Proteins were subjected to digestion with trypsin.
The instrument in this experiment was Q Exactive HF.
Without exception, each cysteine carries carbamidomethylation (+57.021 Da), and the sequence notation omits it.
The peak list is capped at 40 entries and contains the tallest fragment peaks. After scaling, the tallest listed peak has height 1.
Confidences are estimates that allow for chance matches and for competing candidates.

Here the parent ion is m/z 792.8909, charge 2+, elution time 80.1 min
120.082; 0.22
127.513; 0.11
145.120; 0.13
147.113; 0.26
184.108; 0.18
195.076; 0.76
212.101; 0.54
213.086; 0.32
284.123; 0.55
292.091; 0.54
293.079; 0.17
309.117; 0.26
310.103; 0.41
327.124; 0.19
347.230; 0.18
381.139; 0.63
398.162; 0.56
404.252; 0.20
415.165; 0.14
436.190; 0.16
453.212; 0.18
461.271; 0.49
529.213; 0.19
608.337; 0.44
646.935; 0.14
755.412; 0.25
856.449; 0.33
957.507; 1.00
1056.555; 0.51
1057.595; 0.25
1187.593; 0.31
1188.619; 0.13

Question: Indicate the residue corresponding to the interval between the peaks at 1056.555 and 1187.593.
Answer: The gap equals 131.038 and corresponds to methionine (M), which has a residue mass of 131.040.

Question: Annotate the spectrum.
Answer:
147.113 → y_1 +K
347.230 → y_3 +SI
404.252 → y_4 +G
461.271 → y_5 +G
608.337 → y_6 +F
755.412 → y_7 +F
856.449 → y_8 +T
957.507 → y_9 +T
1056.555 → y_10 +V
1187.593 → y_11 +M
212.101 → b_2 +NP
327.124 → b_3 +D
398.162 → b_4 +A
529.213 → b_5 +M
195.076 → b_2-NH3
309.117 → b_3-H2O
310.103 → b_3-NH3
381.139 → b_4-NH3
184.108 → a_2
213.086 → PD internal
284.123 → PDA internal
415.165 → PDAM internal
453.212 → TFFG internal
120.082 → imm(F)

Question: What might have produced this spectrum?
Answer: NPDAMVTTFFGGSIK (99%)

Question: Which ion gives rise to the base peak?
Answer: The signal at m/z 957.507 corresponds to y_9, namely the last 9 residues (TTFFGGSIK), charge 1+.

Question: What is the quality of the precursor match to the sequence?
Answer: By calculation the m/z is 792.8900, which means an error of +1.2 ppm.

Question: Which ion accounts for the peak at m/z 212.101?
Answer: Ion: b_2. m/z: 212.101. Corresponds to the first 2 residues (NP), charge 1+.